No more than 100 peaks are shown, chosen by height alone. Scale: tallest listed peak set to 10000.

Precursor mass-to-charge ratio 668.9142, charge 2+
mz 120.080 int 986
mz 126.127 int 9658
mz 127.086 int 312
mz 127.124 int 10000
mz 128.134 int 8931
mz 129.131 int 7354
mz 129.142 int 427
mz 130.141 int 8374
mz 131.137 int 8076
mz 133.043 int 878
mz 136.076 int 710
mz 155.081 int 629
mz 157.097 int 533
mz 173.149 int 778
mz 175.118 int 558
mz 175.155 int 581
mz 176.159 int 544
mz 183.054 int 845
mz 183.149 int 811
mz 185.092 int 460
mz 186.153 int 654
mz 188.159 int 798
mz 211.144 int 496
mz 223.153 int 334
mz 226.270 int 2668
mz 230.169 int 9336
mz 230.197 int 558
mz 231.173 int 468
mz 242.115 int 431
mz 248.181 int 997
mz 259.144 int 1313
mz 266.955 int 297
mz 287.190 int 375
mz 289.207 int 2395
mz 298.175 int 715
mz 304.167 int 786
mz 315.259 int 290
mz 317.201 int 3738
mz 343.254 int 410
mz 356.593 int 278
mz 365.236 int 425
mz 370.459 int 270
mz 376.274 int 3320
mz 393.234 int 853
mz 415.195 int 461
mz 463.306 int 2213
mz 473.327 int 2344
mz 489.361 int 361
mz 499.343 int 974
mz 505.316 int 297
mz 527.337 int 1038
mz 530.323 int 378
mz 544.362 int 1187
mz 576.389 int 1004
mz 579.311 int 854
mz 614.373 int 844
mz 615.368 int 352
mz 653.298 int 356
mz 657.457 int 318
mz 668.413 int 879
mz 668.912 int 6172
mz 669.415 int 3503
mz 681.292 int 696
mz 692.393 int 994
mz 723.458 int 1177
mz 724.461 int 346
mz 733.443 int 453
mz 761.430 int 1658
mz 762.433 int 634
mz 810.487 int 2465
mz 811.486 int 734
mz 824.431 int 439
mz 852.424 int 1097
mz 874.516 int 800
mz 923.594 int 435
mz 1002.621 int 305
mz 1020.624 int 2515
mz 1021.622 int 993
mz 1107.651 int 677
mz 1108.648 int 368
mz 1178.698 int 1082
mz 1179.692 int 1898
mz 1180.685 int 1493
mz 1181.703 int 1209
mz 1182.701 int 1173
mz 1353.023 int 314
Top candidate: [TMT6plex]-SPISFLSK[TMT6plex]
Confidence in the match: confident, 99%
Mods: a TMT 6/10/11-plex tag on the N-terminus and a TMT 6/10/11-plex tag on K8; Formula: C57[13C]8H107N11[15N]2O16; Calculated mass: 1335.8168 Da; Mass error: -2.2 ppm; Cleavages seen: 6 of 7; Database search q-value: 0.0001; Protein match: [F-actin]-monooxygenase MICAL3 (MICAL3, Q7RTP6); Position in protein: 649-656; Observed mass: 1335.814 Da; Order taken from the database: P2-I3
Explained peaks: imm. F (120.080), reporter ion (126.127), reporter ion (127.124), reporter ion (128.134), reporter ion (129.131), reporter ion (129.142), reporter ion (130.141), reporter ion (131.137), intact tag (230.169), intact tag 13C (231.173), a1 (289.207), PIS internal (298.175), b1 (317.201), y1 (376.274), y2 (463.306), a3 (499.343), b3 (527.337), y3 (576.389), b4 (614.373), parent^2 (668.912), parent^2 13C (669.415), y4 (723.458), y4 13C (724.461), a5 (733.443), b5 (761.430), b5 13C (762.433), y5 (810.487), y5 13C (811.486), b6 (874.516), y7-18 (1002.621), y7 (1020.624), y7 13C (1021.622)

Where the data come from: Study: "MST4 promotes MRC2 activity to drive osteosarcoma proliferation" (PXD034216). The sample was prepared from Homo sapiens. Sample conditions: strain: SaOS-2; material: osteosarcoma cells; tmt mix: MST4 overexpression and empty vector control, three replicates each. Proteins were cut into peptides with trypsin. Note that the data were acquired on Orbitrap Fusion with HCD fragmentation.